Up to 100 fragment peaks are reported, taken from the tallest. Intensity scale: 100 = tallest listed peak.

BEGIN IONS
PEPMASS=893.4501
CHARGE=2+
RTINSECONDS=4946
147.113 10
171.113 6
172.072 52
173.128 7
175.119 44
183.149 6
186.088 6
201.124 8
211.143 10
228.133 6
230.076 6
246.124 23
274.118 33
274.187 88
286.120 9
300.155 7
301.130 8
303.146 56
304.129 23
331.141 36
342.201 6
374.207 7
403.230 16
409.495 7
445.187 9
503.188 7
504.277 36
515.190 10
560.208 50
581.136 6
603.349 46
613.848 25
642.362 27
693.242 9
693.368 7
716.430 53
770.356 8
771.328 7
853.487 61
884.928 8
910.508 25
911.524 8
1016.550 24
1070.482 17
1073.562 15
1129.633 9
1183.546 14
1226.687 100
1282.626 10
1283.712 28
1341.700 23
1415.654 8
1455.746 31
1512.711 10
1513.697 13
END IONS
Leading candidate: [+57.0215]-SWNDPLYHLVTEVR (fair, 70%); other (speculative, 30%)
Assigned peaks: VT-CO internal at 173.128, y1 at 175.119, PL-CO internal at 183.149, VT internal at 201.124, PL internal at 211.143, ND internal at 230.076, y2 at 274.187, WN internal at 301.130, a2 at 303.146, b2 at 331.141, PLY internal at 374.207, y3 at 403.230, b3 at 445.187, y4 at 504.277, b4 at 560.208, y5 at 603.349, y10 2+ at 613.848, y6 at 716.430, y7 at 853.487, precursor-NH3 2+ at 884.928, y8 at 1016.550, y9 at 1129.633, b9 at 1183.546, y10 at 1226.687, b10 at 1282.626, y11 at 1341.700, y12 at 1455.746, b12 at 1512.711

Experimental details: The sample analysed here came from Bos taurus. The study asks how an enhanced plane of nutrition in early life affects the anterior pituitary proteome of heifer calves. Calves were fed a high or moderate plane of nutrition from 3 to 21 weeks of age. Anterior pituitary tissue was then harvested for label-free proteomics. Sample conditions: material: anterior pituitary; treatment: high plane of nutrition; time: 21 weeks of age. The digest was prepared with trypsin. The instrument was Q Exactive HF, and the fragmentation method was HCD.